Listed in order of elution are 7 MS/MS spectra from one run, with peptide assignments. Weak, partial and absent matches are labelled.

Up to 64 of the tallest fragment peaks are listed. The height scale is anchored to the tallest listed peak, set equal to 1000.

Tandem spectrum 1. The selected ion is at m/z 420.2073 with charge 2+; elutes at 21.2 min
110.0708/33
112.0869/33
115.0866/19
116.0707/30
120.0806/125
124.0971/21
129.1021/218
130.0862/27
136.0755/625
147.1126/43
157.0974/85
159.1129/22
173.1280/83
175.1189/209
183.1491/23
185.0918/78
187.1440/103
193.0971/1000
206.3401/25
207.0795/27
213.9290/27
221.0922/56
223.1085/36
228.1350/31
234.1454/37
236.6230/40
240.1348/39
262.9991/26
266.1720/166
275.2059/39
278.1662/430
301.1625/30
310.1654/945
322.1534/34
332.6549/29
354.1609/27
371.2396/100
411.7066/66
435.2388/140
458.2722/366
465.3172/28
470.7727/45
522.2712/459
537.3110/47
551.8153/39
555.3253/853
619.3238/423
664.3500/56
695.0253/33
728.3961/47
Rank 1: GYPSLM(ox)R, probability 99%
Calculated mass: 838.4007 Da
Matched intensity: 78%
Precursor neutral mass: 838.400 Da
Order taken from the database: G1-Y2
Labelled peaks: 112.09 (immonium R-17); 136.08 (immonium Y); 157.10 (internal PS-28); 175.12 (y1); 185.09 (internal PS); 193.10 (a2); 221.09 (b2); 278.17 (y5-64^2); 301.16 (y5-18^2); 310.17 (y5^2); 322.15 (y2); 371.24 (y3-64); 435.24 (y3); 458.27 (y4-64); 522.27 (y4); 555.33 (y5-64); 619.32 (y5)

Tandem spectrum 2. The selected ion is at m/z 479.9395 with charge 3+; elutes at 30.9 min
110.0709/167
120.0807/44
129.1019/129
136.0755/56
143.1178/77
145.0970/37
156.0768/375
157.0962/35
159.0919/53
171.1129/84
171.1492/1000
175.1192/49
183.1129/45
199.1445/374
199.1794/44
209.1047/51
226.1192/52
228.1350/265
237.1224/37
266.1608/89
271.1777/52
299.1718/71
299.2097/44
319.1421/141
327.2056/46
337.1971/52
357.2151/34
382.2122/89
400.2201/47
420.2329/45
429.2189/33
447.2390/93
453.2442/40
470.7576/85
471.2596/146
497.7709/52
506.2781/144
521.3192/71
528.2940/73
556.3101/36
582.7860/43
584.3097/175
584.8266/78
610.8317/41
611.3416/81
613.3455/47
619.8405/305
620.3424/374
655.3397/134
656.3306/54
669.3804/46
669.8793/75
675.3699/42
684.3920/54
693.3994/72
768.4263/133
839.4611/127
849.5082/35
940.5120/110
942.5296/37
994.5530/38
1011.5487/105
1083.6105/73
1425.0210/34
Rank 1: VVQGSPEVPGITVR, probability 90%
Calculated mass: 1436.7987 Da
Matched intensity: 33%
Precursor neutral mass: 1436.797 Da
Order taken from the database: G4-S5, P6-V13
Labelled peaks: 171.15 (a2); 175.12 (y1); 199.14 (b2); 299.21 (a3); 327.21 (b3); 453.24 (b5-18); 471.26 (b5); 556.31 (y11^2); 611.34 (y12-18^2); 620.34 (y12^2); 669.88 (y13^2)

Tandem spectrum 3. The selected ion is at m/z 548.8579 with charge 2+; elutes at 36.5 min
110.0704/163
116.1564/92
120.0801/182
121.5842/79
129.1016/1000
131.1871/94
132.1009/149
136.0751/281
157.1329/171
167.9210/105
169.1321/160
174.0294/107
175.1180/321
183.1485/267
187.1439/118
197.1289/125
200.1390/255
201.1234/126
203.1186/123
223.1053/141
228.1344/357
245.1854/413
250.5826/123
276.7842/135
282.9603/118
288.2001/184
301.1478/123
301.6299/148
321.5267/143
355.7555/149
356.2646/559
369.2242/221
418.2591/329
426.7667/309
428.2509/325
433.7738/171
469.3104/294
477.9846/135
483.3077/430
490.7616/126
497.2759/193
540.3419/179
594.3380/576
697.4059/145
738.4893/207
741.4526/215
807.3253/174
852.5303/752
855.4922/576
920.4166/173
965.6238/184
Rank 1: KKPTAIVNII, probability 90%
Calculated mass: 1095.7016 Da
Matched intensity: 24%
Precursor neutral mass: 1095.701 Da
Order taken from the database: K1-V7
Labelled peaks: 132.10 (y1); 245.19 (y2); 418.26 (b8-17^2); 426.77 (b8^2); 483.31 (b9^2); 540.34 (precursor-17^2); 738.49 (b7); 852.53 (b8); 965.62 (b9)

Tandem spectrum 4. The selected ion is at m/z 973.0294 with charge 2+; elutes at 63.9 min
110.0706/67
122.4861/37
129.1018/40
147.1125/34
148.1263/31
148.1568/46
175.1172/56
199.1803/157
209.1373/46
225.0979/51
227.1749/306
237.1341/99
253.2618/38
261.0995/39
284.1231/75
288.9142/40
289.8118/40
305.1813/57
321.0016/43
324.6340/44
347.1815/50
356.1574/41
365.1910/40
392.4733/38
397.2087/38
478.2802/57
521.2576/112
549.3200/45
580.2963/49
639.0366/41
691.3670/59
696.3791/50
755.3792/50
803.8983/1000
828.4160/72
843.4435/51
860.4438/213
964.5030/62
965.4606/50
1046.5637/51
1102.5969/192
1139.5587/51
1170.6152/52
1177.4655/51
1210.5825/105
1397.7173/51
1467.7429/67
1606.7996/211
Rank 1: HVQLAFFPPGTVHPLER, probability 90%
Calculated mass: 1944.0370 Da
Matched intensity: 19%
Precursor neutral mass: 1944.044 Da
Order taken from the database: H1-V2, P8-E16
Labelled peaks: 110.07 (immonium H); 175.12 (y1); 209.14 (a2); 237.13 (b2); 347.18 (b3-18); 365.19 (b3); 478.28 (b4); 549.32 (b5); 696.38 (b6); 843.44 (b7); 964.50 (precursor-17^2); 1102.60 (y10)

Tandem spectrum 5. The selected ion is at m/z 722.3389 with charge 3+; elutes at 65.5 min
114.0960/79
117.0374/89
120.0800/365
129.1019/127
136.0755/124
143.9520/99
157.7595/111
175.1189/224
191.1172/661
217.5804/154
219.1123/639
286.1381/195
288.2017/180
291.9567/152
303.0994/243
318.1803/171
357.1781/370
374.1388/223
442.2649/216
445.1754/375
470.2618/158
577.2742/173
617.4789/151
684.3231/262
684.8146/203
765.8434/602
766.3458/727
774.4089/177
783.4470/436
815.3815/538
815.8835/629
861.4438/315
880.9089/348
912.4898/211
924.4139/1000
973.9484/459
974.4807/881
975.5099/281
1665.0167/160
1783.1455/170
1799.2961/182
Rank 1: AFVSMVYSEEGAEDRTFAR, probability 90%
Calculated mass: 2163.9895 Da
Matched intensity: 48%
Precursor neutral mass: 2163.995 Da
Order taken from the database: A1-F2, S4-M5, Y7-A18
Labelled peaks: 120.08 (immonium F); 136.08 (immonium Y); 175.12 (y1); 191.12 (a2); 219.11 (b2); 318.18 (b3); 765.84 (y13^2); 766.35 (y13^2 M+1); 815.38 (y14^2); 815.88 (y14^2 M+1); 924.41 (y16^2); 973.95 (y17^2)

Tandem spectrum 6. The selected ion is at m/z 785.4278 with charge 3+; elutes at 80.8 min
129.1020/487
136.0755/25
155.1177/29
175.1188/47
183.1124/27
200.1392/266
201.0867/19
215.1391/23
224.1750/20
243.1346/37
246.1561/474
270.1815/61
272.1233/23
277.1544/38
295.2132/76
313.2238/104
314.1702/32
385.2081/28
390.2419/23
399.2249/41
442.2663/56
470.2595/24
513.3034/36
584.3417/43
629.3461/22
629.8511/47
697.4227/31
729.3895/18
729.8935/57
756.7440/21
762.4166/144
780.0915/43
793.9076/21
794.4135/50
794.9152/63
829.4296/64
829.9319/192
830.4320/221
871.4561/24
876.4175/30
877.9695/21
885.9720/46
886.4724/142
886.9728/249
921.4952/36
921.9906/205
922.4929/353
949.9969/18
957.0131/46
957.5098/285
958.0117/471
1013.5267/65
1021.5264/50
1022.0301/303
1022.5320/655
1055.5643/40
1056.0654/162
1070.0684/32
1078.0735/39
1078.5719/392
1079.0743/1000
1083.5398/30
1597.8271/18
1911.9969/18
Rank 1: ALKEANGYVLFGKPM(ox)VVQFAR, probability 50%; else AKLEANGYVLFGKPM(ox)VVQFAR, probability 40%
The order of two neighbouring residues is in doubt.
Precursor neutral mass: 2353.262 Da
Labelled peaks for the first candidate: 136.08 (immonium Y); 175.12 (y1); 246.16 (y2); 295.21 (b3-18); 313.22 (b3); 442.27 (b4); 513.30 (b5); 921.50 (y16^2); 957.01 (y17^2); 1021.53 (y18^2)

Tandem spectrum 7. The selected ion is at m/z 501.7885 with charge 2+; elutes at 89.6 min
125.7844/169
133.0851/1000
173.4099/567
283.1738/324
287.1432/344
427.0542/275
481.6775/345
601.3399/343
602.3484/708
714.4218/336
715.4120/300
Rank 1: SSILNAKNR, probability 90%
Calculated mass: 1001.5618 Da
Matched intensity: 29%
Precursor neutral mass: 1001.562 Da
Order taken from the database: S1-I3, N5-K7, N8-R9
Labelled peaks: 602.35 (y5); 714.42 (b7); 715.41 (y6)

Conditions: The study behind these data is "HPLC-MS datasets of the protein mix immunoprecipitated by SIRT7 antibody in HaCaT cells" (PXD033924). The sample was obtained from Homo sapiens. The sample: strain: HaCaT; material: keratinocyte cell lysate; medium: DMEM with 10% fetal bovine serum. The peptides come from proteins digested with trypsin. The peptide ions were fragmented by HCD; the mass spectrometer was Orbitrap Fusion.